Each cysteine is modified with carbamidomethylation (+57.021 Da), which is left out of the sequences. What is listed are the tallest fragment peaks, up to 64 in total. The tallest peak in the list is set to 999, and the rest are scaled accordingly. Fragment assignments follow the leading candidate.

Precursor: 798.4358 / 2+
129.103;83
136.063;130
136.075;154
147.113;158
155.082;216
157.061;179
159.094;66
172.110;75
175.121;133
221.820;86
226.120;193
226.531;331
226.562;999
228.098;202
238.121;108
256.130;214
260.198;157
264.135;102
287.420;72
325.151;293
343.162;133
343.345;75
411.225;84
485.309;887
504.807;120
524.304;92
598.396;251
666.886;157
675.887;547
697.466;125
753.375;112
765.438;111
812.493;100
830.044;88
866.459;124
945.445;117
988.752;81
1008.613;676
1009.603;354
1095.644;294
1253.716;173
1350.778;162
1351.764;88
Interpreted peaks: 129.103 is y1-H2O, 147.113 is y1, 155.082 is int PG, 157.061 is b2-H2O, 226.120 is int PQ, 228.098 is b3-H2O, 238.121 is int SAP-H2O, 256.130 is int SAP, 260.198 is y2, 325.151 is b4-H2O, 343.162 is b4, 411.225 is int PVDV, 485.309 is y4, 504.807 is y9^2, 598.396 is y5, 666.886 is y13-H2O^2, 675.887 is y13^2, 697.466 is y6, 812.493 is y7, 1008.613 is y9, 1095.644 is y10, 1253.716 is y12, 1350.778 is y13
First choice: SSAPGTSPVDVLPQLK, probability 99%
Modified residues: none | Precursor error: +0.3 ppm | Intensity explained: 62% | Cleavages seen: 10 of 15 | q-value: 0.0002 | Protein: Cytochrome P450 (FOMPIDRAFT_1123461, S8E5Q1) | Residues: 218-233 | Measured neutral mass: 1594.857 Da | Stretches of unproven order: S1-A3, G5-T6, P8-V9, P13-Q14

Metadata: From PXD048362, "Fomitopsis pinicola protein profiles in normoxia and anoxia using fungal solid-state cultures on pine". Sample origin: Fomitopsis pinicola. Protein cleavage by trypsin. Acquisition instrument: Orbitrap Exploris 480.